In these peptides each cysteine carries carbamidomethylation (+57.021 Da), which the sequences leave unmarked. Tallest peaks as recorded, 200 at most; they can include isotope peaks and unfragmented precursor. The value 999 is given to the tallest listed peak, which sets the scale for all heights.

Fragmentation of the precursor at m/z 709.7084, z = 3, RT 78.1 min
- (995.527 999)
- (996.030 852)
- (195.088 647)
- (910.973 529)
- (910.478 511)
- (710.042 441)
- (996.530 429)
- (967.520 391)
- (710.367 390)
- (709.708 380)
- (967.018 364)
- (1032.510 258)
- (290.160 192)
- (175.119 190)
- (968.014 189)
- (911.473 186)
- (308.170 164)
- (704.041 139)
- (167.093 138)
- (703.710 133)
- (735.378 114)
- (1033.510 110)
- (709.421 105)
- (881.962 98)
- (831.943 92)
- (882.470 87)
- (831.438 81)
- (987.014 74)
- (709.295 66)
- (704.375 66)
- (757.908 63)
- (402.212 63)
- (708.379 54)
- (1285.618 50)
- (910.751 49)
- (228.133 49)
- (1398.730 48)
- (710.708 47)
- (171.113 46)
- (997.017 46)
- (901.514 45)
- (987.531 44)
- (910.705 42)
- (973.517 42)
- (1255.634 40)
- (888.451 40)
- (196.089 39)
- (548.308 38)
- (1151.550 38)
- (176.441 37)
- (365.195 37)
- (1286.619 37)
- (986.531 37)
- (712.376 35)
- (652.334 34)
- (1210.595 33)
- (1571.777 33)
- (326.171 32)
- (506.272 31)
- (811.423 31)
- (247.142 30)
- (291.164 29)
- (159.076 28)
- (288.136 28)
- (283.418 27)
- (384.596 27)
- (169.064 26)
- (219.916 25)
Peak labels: 175.119 y1 +R | 506.272 y4 +SPF | 735.378 y6 +TQ | 1032.510 y9 +PAE | 757.908 y13^2 | 831.438 y14^2 +F | 881.962 y15^2 +T | 910.478 y16^2 +G | 967.018 y17^2 +I | 995.527 y18^2 +G | 195.088 b2 +HG | 308.170 b3 +I | 365.195 b4 +G | 712.376 b7 +TFV | 548.308 b10^2 +LNR | 811.423 b15^2 | 402.212 y3-17 | 1285.618 y11-17 | 986.531 y18-18^2 | 987.014 y18-17^2 | 290.160 b3-18 | 167.093 a2 | 703.710 precursor-18^3 | 709.708 precursor^3 | 159.076 int(GT) | 171.113 int(GI) | 228.133 int(LN) | 247.142 int(FV) | 196.089 b2 iso1 | 291.164 b3-18 iso1 | 704.041 precursor-18^3 iso1 | 704.375 precursor-18^3 iso2 | 710.042 precursor^3 iso1 | 831.943 y14^2 iso1 | 882.470 y15^2 iso1 | 910.973 y16^2 iso1 | 911.473 y16^2 iso2 | 967.520 y17^2 iso1 | 968.014 y17^2 iso2 | 996.030 y18^2 iso1 | 996.530 y18^2 iso2 | 1033.510 y9 iso1 | 1286.619 y11-17 iso1
Candidate peptides:
* HGIGTFVLNRPAETQSPFR (confidence 0.99)
Elemental formula: C95H147N29O27; Monoisotopic mass: 2126.1021 Da; Precursor error: +0.6 ppm; Backbone bonds with an ion: 11 of 18; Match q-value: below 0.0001; Source protein: Transcriptional regulator (GntR family) (Rmet_0833, Q1LQ57); Measured neutral mass: 2126.103 Da

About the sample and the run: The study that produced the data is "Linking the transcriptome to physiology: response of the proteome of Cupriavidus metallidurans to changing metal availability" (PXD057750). The sample is from Cupriavidus metallidurans CH34. Sample conditions: medium: Tris-buffered mineral salt medium with sodium gluconate. Protein cleavage by trypsin. How were the spectra acquired? On Orbitrap Exploris 480, using HCD.